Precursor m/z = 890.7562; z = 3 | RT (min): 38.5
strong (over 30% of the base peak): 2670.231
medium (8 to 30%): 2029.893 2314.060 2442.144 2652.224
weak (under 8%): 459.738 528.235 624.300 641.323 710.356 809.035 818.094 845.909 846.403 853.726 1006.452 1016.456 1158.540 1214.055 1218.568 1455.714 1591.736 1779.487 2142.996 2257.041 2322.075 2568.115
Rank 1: not identified

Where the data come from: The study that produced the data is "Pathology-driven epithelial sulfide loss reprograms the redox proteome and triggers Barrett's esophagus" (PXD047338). The origin of the sample is Homo sapiens. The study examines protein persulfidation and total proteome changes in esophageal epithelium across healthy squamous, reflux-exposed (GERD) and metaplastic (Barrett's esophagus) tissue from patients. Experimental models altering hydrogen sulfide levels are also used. Experimental condition: material: esophageal biopsy. The proteins underwent trypsin digestion. Source instrument: timsTOF Pro 2.